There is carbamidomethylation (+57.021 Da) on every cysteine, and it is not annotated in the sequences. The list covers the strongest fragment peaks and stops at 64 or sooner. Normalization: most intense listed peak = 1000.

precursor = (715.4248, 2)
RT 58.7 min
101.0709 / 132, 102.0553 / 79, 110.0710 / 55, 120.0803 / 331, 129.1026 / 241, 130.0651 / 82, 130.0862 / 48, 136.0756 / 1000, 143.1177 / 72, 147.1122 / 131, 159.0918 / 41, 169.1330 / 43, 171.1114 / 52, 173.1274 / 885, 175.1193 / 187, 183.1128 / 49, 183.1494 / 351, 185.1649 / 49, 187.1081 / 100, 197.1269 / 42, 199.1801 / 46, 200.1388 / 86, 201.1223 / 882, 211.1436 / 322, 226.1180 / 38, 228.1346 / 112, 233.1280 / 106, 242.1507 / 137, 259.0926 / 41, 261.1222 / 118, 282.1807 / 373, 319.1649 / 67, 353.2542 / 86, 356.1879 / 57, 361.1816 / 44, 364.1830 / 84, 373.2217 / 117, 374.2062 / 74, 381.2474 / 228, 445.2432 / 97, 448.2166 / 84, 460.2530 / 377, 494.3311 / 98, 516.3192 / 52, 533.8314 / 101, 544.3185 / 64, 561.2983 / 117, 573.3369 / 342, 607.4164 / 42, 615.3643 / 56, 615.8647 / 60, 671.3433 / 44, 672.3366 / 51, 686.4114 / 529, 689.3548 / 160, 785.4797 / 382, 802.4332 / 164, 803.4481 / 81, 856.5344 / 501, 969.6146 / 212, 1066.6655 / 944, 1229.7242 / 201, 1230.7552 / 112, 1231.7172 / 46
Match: TVYPLAVILSPTR
Reliability: firm
Runners-up: nothing close
Mods: none
Elemental formula: C67H112N16O18
Theoretical neutral mass: 1428.8341 Da
Explained intensity: 75%
Bonds covered: 10 of 12
Residues whose order the peaks leave open: T1-V2, P11-T12
What each peak is:
136.0756	Imm-Y
143.1177	int. AV-CO
171.1114	int. AV
173.1274	a2
175.1193	y1
183.1128	b2-H2O
183.1494	int. PL-CO
201.1223	b2
211.1436	int. PL
233.1280	int. YP-CO
261.1222	int. YP
282.1807	int. PLA
356.1879	y3-NH3
364.1830	b3
373.2217	y3
374.2062	int. YPL
381.2474	int. PLAV
445.2432	int. YPLA
460.2530	y4
494.3311	int. PLAVI
533.8314	y10^2
573.3369	y5
607.4164	int. PLAVIL
615.3643	y11^2
615.8647	y11^2 M+1
686.4114	y6
785.4797	y7
856.5344	y8
969.6146	y9
1066.6655	y10
1229.7242	y11
Likely also present: EEVKVEVEDGNILQISGER [z=3] - b2 259.0926, y3 361.1816, y4 448.2166, y5 561.2983, y6 689.3548

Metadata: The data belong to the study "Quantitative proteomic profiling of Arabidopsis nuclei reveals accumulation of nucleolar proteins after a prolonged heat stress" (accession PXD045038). Species sampled: Arabidopsis thaliana. Percoll-gradient nuclei isolation from seedlings; nuclear proteins stacked in SDS-PAGE gel, in-gel trypsin digestion; nanoAcquity nanoLC coupled to Q Exactive Plus, data-dependent acquisition, label-free XIC quantification (Proline). Sample details: strain: Col-0; material: seedling nuclei; time: 15-day-old seedlings; medium: MS medium with 1% sucrose; extract: nuclear protein extract. Digestion enzyme: trypsin. Recorded on Q Exactive Plus.